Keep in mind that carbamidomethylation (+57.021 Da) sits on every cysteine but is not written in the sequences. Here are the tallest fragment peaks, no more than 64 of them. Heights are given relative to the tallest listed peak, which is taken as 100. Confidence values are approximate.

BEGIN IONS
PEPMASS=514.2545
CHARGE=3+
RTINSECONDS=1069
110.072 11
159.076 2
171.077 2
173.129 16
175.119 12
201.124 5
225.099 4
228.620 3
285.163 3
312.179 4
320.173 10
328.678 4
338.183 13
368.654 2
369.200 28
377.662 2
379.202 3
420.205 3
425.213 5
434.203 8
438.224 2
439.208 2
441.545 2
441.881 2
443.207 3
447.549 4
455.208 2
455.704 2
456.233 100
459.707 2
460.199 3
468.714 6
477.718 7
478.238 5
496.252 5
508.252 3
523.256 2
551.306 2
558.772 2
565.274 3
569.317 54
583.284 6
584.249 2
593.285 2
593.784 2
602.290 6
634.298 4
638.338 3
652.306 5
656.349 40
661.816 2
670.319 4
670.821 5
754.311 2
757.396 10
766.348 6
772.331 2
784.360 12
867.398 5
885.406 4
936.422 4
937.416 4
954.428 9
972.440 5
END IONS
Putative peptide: SLHSASSNTSLSGHR (confident, 99%)
PTMs: none
Molecular formula: C61H101N23O24
Error: +1.7 ppm
Backbone bonds with an ion: 13 of 14
Neutral mass: 1539.742 Da
Order not fixed by the main ion series: S1-L2
Peak identities: Imm-H (110.072); internal SA (159.076); a_2 (173.129); y_1 (175.119); b_2 (201.124); internal HS (225.099); y_4 2+ (228.620); y_5 2+ (285.163); y_2 (312.179); b_3-H2O (320.173); y_6 2+ (328.678); b_3 (338.183); y_3 (369.200); y_7 2+ (379.202); b_4 (425.213); b_9-H2O 2+ (434.203); y_4-H2O (438.224); y_4-NH3 (439.208); b_9 2+ (443.207); y_13 3+ (447.549); y_4 (456.233); b_10-H2O 2+ (477.718); b_5-H2O (478.238); b_5 (496.252); prec-H2O 3+ (508.252); y_10 2+ (523.256); y_5-H2O (551.306); y_11 2+ (558.772); b_6-H2O (565.274); y_5 (569.317); b_6 (583.284); y_12-H2O 2+ (593.285); y_12 2+ (602.290); y_6-H2O (638.338); b_7-H2O (652.306); y_6 (656.349); y_13-H2O 2+ (661.816); b_7 (670.319); y_13 2+ (670.821); y_7 (757.396); b_8-H2O (766.348); b_8 (784.360); b_9-H2O (867.398); b_9 (885.406); b_10-H2O (954.428); b_10 (972.440)

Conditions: The material is from Homo sapiens. MS/MS fragmentation: HCD.